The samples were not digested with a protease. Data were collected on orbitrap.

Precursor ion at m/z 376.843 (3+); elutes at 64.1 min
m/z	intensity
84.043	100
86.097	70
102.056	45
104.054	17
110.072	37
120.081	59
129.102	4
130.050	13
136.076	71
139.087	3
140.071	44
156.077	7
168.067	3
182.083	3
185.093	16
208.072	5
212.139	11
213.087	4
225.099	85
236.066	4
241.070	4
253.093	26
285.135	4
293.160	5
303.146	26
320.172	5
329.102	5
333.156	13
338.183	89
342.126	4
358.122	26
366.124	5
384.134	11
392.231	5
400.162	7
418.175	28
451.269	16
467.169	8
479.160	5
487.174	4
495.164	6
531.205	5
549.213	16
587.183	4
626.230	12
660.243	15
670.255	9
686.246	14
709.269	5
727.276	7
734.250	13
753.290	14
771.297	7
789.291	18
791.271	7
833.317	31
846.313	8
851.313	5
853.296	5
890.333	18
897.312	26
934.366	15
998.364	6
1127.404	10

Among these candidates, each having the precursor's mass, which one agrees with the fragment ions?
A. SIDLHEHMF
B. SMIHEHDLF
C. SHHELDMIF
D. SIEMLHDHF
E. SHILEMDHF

Best fit: E
Totals of matched b and y ions: 0 for A, 0 for B, 1 for C, 2 for D and 6 for E.

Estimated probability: 0.99
Peak labels: 338.183 (b3), 225.099 (b2), 86.097 (Imm-L/I), 120.081 (Imm-F), 102.056 (Imm-E), 110.072 (Imm-H), 418.175 (y3), 253.093 (int DH), 303.146 (y2), 104.054 (Imm-M), 451.269 (b4), 549.213 (y4), 660.243 (y5-18), 384.134 (int MDH), 400.162 (y3-18), 320.172 (b3-18), 531.205 (y4-18), 285.135 (y2-18)